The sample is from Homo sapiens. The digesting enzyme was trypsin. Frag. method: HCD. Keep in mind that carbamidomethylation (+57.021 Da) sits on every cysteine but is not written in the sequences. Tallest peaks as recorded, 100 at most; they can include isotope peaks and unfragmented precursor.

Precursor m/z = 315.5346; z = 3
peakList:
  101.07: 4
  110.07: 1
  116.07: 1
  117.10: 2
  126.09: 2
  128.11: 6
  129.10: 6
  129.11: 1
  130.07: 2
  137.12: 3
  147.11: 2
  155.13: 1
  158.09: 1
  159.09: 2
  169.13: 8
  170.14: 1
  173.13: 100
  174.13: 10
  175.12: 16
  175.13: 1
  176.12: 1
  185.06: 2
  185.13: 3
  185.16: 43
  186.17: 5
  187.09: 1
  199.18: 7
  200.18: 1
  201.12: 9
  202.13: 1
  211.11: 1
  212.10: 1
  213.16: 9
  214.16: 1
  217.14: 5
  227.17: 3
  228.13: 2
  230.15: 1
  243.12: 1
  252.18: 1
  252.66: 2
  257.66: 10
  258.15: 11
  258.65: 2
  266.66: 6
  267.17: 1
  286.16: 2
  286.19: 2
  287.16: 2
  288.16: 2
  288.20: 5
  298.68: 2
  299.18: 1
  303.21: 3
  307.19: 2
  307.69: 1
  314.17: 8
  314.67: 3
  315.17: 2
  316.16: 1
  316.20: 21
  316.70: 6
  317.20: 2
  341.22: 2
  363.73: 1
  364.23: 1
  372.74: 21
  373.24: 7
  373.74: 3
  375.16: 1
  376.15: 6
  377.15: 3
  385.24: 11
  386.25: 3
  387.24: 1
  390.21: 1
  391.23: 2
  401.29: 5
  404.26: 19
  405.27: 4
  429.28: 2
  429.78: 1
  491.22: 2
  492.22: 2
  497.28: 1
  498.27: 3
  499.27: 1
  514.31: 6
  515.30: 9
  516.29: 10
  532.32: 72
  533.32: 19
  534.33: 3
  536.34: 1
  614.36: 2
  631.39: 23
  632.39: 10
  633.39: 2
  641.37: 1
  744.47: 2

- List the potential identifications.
  SLLVQTKR 0.99

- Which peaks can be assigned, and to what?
  Imm-Q = 101.07, y1-NH3 = 158.09, a2 = 173.13, a2 M+1 = 174.13, y1 = 175.12, a2 M+2 = 175.13, y1 M+1 = 176.12, internal-LV-CO = 185.16, internal-LV-CO M+1 = 186.17, internal-LL-CO = 199.18, internal-LL-CO M+1 = 200.18, b2 = 201.12, b2 M+1 = 202.13, internal-LV = 213.16, internal-LV M+1 = 214.16, internal-LL = 227.17, internal-VQ = 228.13, internal-TK = 230.15, y4-H2O++ = 257.66, y4-NH3++ = 258.15, y4-NH3++ M+1 = 258.65, y4++ = 266.66, y4++ M+1 = 267.17, y2-NH3 = 286.19, y2 = 303.21, y5-H2O++ = 307.19, y5-H2O++ M+1 = 307.69, internal-LVQ = 341.22, y6-H2O++ = 363.73, y6-H2O++ M+1 = 364.23, y6++ = 372.74, y6++ M+1 = 373.24, y6++ M+2 = 373.74, y3-H2O = 386.25, y3-NH3 = 387.24, y3 = 404.26, y3 M+1 = 405.27, y7++ = 429.28, y7++ M+1 = 429.78, y4-H2O = 514.31, y4-NH3 = 515.30, y4 = 532.32, y4 M+1 = 533.32, y4 M+2 = 534.33, y5-NH3 = 614.36, y5 = 631.39, y5 M+1 = 632.39, y5 M+2 = 633.39, y6 = 744.47

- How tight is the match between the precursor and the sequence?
  Computed m/z 315.5344, giving +0.5 ppm error.

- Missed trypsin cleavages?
  Missed cleavage count: 1; located after K7.